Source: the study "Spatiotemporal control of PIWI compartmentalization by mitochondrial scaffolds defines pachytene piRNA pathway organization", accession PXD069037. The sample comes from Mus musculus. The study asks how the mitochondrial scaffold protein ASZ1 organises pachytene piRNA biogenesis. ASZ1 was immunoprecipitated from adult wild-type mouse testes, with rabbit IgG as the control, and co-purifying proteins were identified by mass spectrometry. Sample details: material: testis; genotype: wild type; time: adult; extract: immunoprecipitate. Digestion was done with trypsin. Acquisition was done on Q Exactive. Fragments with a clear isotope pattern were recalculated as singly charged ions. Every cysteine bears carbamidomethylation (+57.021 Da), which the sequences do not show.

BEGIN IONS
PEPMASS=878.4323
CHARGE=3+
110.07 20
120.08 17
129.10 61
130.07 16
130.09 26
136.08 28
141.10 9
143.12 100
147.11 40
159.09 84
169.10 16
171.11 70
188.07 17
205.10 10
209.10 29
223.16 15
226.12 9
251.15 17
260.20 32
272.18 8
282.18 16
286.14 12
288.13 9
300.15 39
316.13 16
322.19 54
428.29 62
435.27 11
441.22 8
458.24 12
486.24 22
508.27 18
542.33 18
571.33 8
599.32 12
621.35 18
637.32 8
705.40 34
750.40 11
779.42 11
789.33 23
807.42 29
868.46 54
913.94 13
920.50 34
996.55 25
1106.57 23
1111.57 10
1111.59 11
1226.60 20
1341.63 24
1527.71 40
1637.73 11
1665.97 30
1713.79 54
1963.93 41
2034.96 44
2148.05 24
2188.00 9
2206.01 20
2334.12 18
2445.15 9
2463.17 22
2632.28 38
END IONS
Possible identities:
1) GLEWLAHIWWDDDKYYNPALK, very strong
Mods: none | Theoretical neutral mass: 2632.2751 Da | Bonds covered: 18 of 20 | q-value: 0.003 | Protein: Immunoglobulin heavy variable 8-8 (Ighv8-8, A0A0A6YXQ0) | Species: Mus musculus | Residues the ladder does not order: G1-L2, P18-A19
Peaks accounted for:
ion	m/z
imm(H)	110.07
y1-H2O	129.10
y1-NH3	130.09
imm(Y)	136.08
internal-PA-CO	141.10
a2	143.12
y1	147.11
imm(W)	159.09
internal-PA	169.10
b2	171.11
internal-AH	209.10
internal-HI-CO	223.16
internal-HI	251.15
y2	260.20
internal-PAL	282.18
internal-EW-CO	288.13
b3	300.15
internal-EW	316.13
internal-LAH	322.19
y4	428.29
internal-LAHI	435.27
a4	458.24
b4	486.24
internal-WLAH	508.27
y5	542.33
b5	599.32
y6	705.40
a7	779.42
b7	807.42
y7	868.46
y14++	913.94
b8	920.50
y8	996.55
b9	1106.57
y9	1111.57
y10	1226.60
y11	1341.63
y12	1527.71
b13	1637.73
y13	1713.79
y15	1963.93
y16	2034.96
y17	2148.05
b17-H2O	2188.00
b17	2206.01
y18	2334.12
y19-H2O	2445.15
y19	2463.17